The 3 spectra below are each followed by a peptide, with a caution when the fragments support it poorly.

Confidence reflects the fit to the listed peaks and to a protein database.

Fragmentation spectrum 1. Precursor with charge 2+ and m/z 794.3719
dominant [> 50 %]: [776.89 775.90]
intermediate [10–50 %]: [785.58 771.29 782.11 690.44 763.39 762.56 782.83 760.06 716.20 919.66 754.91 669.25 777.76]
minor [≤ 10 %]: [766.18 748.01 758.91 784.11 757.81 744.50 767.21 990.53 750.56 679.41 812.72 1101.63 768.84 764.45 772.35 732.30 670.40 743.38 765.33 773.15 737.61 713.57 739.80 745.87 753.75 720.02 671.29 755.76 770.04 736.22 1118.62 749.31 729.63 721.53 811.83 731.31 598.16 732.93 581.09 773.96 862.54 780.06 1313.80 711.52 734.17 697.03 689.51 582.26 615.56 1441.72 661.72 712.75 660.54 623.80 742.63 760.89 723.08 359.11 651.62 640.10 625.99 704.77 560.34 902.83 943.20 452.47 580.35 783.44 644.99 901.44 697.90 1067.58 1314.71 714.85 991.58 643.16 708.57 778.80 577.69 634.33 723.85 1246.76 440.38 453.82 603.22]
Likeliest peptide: (fo)-QGQQQAGGDGKTEQK
Reliability: 0.90
Theoretical neutral mass: 1586.7285 Da | Explained intensity: 18% | Backbone bonds with an ion: 9 of 14 | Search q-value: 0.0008
Peak identities: b5-H2O+ 580.35, b5+ 598.16, b6+ 669.25, b6+ 13C 670.40, y6+ 690.44, y14++ 716.20, b8-NH3+ 766.18, b8+ 783.44, p-H2O++ 785.58, y8+ 862.54, y9-H2O+ 901.44, y9+ 919.66, y10+ 990.53, y10+ 13C 991.58, y11+ 1118.62, y12+ 1246.76, b14+ 1441.72

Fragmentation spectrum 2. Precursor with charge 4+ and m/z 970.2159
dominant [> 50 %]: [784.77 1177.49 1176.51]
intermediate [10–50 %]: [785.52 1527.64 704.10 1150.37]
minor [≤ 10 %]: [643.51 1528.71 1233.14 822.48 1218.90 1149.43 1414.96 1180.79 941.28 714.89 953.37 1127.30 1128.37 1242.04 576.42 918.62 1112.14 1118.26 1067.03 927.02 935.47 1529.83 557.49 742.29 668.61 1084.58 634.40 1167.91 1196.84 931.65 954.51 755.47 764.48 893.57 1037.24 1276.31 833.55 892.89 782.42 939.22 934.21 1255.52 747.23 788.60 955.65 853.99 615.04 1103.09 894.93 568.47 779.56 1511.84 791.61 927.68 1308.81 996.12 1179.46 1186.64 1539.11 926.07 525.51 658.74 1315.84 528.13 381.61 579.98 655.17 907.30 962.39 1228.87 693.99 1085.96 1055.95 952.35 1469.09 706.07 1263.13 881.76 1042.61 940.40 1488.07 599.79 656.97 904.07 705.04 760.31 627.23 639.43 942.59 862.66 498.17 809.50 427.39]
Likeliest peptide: VGANGEVETLEQ(deam)GELPPQEDPSWQKDPDYQPPAKK
Reliability: 0.40
Other candidates: VGAN(deam)GEVETLEQGELPPQEDPSWQKDPDYQPPAKK (0.25); VGANGEVETLEQGELPPQ(deam)EDPSWQKDPDYQPPAKK (0.05)
Peak identities for the leading candidate: b13++ 643.51, y6+ 668.61, y20+++ 784.77, y21+++ 822.48, y20++ 1176.51, b12+ 1228.87, y12+ 1414.96, b15+ 1527.64, b15+ 13C 1528.71

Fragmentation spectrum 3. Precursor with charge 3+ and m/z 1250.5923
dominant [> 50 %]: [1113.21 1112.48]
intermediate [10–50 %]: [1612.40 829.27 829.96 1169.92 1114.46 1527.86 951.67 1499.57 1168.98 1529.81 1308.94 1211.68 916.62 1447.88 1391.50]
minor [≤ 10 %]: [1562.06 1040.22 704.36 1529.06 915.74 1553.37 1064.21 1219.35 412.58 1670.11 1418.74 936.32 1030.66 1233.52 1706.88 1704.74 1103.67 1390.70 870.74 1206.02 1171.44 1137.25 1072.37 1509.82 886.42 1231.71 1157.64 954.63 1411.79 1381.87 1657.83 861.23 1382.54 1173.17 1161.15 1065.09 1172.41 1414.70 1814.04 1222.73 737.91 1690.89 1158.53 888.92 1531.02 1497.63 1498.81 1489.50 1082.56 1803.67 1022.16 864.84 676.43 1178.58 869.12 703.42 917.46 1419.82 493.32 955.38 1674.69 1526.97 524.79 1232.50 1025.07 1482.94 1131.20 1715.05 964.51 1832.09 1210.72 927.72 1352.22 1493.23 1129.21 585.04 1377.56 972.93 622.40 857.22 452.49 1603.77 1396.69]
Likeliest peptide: VGANGEVETLEQGELPPQEDPSWQ(deam)KDPDYQPPAK
Reliability: 0.60
Other candidates: VGANGEVETLEQGELPPQ(deam)EDPSWQKDPDYQPPAK (0.10); VGANGEVETLEQGELPPQEDPSWQKDPDYQ(deam)PPAK (0.10)
Peak identities for the leading candidate: y6+ 703.42, y14++ or a9+ 829.27, y8+ or b18-H2O++ 915.74, y16++ 951.67, y18++ 1064.21, y19++ 1112.48, y20++ 1168.98, y33-H2O+++ 1211.68, y24++ 1390.70, y27-H2O++ 1553.37, y27++ 1562.06, y14+ 1657.83

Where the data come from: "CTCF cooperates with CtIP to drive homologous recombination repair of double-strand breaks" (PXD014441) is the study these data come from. Sample species: Homo sapiens. Transient SFB-CTCF in 293T cells, ±γ-irradiation; streptavidin then S-protein tandem affinity purification, SDS-PAGE, in-gel trypsin digestion; EASY-nLC 1200 nanoLC with PepMap C18 trap and column, Orbitrap Fusion Lumos. Digestion of the proteins employed trypsin. Spectra were acquired by CID fragmentation; the instrument was Orbitrap Fusion Lumos. Fragments were measured at unit resolution, so match them within 0.5 m/z.